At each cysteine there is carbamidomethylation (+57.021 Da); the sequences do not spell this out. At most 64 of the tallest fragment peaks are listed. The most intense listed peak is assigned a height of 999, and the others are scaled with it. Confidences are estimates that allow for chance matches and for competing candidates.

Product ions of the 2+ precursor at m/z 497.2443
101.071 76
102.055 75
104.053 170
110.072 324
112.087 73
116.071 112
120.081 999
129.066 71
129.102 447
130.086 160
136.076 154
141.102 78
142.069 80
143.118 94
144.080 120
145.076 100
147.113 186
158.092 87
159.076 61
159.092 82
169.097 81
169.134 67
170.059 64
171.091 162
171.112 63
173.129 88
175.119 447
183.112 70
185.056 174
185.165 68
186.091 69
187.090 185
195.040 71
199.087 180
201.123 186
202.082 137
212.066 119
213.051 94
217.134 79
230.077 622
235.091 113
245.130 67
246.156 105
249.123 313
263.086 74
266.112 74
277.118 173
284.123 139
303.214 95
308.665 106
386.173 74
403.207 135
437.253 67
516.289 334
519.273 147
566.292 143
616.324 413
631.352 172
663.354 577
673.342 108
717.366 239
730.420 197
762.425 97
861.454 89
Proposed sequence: FETPACIR (0.98)
Elemental formula: C43H68N12O13S | Theoretical neutral mass: 992.4750 Da | Error: -0.9 ppm | Matched intensity: 29% | Bond coverage: 4 of 7 | Source protein: ER associated DnaJ chaperone (NCU03335, Q1K532) | Location: 341-348 | Measured neutral mass: 992.474 Da
Peak identities: {"102.055": "Imm-E", "112.087": "Imm-R-NH3", "120.081": "Imm-F", "158.092": "y1-NH3", "175.119": "y1", "249.123": "a2", "277.118": "b2", "308.665": "y5++", "519.273": "y4", "616.324": "y5", "717.366": "y6"}

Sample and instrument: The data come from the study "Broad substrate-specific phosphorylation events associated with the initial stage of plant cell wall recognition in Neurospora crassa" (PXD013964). The sample was sourced from Neurospora crassa. Experimental condition: strain: FGSC 2489; genotype: wild type; medium: Vogel's salts, pre-grown on 2% sucrose; treatment: glucomannodextrins; dose: 2 mM; time: 2 minute. The protease here was trypsin. Tandem mass spectra were obtained on Q Exactive.